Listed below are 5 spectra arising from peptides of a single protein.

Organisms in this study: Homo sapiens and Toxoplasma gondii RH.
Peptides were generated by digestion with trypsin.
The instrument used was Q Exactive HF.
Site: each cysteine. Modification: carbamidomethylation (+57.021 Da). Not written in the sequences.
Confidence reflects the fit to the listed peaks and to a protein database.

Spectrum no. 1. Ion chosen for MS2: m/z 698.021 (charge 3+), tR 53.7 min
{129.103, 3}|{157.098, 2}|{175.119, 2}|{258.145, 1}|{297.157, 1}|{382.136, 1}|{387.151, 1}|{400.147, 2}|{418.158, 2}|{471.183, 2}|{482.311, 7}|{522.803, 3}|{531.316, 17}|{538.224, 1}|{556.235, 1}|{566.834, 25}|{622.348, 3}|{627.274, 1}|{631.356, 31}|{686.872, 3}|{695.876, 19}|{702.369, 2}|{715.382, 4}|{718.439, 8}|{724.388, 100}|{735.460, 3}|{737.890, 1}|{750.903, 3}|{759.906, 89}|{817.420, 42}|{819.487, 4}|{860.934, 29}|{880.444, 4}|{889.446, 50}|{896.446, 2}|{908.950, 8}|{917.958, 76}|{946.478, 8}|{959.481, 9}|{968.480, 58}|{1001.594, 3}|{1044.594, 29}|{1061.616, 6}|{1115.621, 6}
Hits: {"GVTGGSDAGEEAPQTPRPPLR": "almost certain, 99%"}
Interpreted peaks:
- 129.10: a2
- 157.10: b2
- 175.12: y1
- 258.15: b3
- 297.16: b4-H2O
- 387.15: internal AGEE
- 482.31: y4
- 522.80: y9-NH3++
- 531.32: y9++
- 556.24: b7-H2O
- 566.83: y10++
- 622.35: y11-H2O++
- 627.27: b8-H2O
- 631.36: y11++
- 686.87: y12-H2O++
- 695.88: y12++
- 715.38: y13-H2O++
- 718.44: y6-NH3
- 724.39: y13++
- 735.46: y6
- 750.90: y14-H2O++
- 759.91: y14++
- 817.42: y15++
- 819.49: y7-NH3
- 860.93: y16++
- 880.44: y17-H2O++
- 889.45: y17++
- 908.95: y18-H2O++
- 917.96: y18++
- 968.48: y19++
- 1044.59: y9-NH3
- 1061.62: y9

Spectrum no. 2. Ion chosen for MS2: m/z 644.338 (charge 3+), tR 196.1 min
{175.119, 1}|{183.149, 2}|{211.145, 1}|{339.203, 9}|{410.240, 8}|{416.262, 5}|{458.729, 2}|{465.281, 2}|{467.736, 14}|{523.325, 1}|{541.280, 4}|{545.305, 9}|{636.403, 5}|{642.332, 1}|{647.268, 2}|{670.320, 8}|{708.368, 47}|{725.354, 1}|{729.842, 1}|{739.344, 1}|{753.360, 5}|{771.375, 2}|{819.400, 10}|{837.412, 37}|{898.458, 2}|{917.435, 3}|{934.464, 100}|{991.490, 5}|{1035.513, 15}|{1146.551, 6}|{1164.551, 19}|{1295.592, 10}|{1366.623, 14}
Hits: {"LLPLQAMETPEYEQLR": "almost certain, 99%"}
Interpreted peaks:
- 175.12: y1
- 183.15: internal LP-CO
- 211.15: internal LP
- 339.20: internal PLQ
- 410.24: internal PLQA
- 416.26: y3
- 458.73: y7-H2O++
- 467.74: y7++
- 541.28: internal PLQAM
- 545.31: y4
- 636.40: b6
- 647.27: internal PEYEQ
- 670.32: internal PLQAME
- 708.37: y5
- 819.40: y6-H2O
- 837.41: y6
- 917.44: y7-NH3
- 934.46: y7
- 1035.51: y8
- 1146.55: y9-H2O
- 1164.55: y9
- 1295.59: y10
- 1366.62: y11

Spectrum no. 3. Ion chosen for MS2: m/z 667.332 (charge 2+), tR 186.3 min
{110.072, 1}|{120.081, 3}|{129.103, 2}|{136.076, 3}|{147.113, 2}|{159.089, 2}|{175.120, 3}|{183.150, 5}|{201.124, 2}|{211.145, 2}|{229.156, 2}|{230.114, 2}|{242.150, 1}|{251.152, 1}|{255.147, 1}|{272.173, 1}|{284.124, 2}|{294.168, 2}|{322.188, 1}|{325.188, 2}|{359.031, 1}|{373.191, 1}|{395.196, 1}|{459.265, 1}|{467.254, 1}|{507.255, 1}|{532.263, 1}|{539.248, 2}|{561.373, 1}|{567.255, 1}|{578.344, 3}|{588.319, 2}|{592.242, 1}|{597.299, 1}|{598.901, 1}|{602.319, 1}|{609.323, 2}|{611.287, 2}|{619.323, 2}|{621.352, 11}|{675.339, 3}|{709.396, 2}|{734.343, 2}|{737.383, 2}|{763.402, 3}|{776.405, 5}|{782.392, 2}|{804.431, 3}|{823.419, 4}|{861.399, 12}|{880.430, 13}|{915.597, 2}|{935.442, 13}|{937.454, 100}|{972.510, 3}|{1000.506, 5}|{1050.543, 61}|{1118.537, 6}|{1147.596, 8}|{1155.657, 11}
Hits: {"DAPLGGSDWIFR": "almost certain, 99%"}
Interpreted peaks:
- 120.08: imm. F
- 159.09: imm. W
- 175.12: y1
- 183.15: internal PL-CO
- 211.15: internal PL
- 284.12: b3
- 322.19: y2
- 325.19: internal PLGG
- 621.35: y4
- 823.42: y6
- 880.43: y7
- 937.45: y8
- 1050.54: y9
- 1147.60: y10

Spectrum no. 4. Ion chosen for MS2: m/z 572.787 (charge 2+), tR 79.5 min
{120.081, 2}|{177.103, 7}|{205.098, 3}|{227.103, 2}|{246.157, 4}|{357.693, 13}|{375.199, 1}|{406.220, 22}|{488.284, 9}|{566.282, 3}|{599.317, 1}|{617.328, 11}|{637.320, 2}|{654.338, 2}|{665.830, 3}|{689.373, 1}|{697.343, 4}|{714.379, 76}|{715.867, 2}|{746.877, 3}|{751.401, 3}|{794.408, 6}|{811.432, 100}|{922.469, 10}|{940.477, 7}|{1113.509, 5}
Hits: {"GFEPPELEAR": "almost certain, 99%"}
Interpreted peaks:
- 120.08: imm. F
- 177.10: a2
- 205.10: b2
- 227.10: internal EP
- 246.16: y2
- 357.69: y6++
- 375.20: y3
- 406.22: y7++
- 488.28: y4
- 566.28: internal PPELE
- 599.32: y5-H2O
- 617.33: y5
- 637.32: internal PPELEA
- 714.38: y6
- 794.41: y7-NH3
- 811.43: y7
- 922.47: y8-H2O
- 940.48: y8

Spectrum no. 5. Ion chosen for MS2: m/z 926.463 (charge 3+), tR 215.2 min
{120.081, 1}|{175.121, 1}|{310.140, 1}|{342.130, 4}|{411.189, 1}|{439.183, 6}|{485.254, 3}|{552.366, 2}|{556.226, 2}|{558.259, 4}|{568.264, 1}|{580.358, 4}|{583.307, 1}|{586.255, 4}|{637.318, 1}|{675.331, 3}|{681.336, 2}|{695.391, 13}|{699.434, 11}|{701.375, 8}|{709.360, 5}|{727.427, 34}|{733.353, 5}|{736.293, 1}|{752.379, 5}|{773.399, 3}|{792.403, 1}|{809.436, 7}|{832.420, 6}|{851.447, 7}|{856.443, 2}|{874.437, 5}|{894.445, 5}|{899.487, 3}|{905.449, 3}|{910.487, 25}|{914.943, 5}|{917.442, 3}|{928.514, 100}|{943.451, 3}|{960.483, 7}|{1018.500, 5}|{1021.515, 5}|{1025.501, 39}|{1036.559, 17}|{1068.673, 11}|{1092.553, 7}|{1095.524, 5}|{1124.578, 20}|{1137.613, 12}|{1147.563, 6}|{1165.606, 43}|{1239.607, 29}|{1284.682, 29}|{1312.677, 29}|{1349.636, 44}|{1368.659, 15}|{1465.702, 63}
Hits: {"VRQPVFPPDEFPEDVDTNPIYFR": "almost certain, 99%"}
Interpreted peaks:
- 120.08: imm. F
- 175.12: y1
- 310.14: internal PPD
- 342.13: internal PDE
- 439.18: internal PPDE
- 485.25: y3
- 552.37: a5
- 556.23: internal PEDVD
- 580.36: b5
- 583.31: b10++
- 586.26: internal PPDEF
- 695.39: y5
- 699.43: a6
- 727.43: b6
- 733.35: y12++
- 792.40: y6-NH3
- 809.44: y6
- 910.49: y7
- 1025.50: y8
- 1036.56: b9
- 1124.58: y9
- 1137.61: a10
- 1165.61: b10
- 1239.61: y10
- 1284.68: a11
- 1312.68: b11
- 1368.66: y11
- 1465.70: y12

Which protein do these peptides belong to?
Rhoptry protein ROP2A (BN1205_030050, B9QMZ2, Toxoplasma gondii).

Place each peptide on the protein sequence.
GVTGGSDAGEEAPQTPRPPLR (132-152), VRQPVFPPDEFPEDVDTNPIYFR (184-206), GFEPPELEAR (458-467), DAPLGGSDWIFR (507-518), LLPLQAMETPEYEQLR (543-558).

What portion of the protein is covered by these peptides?
82 of the 575 residues, or 14%.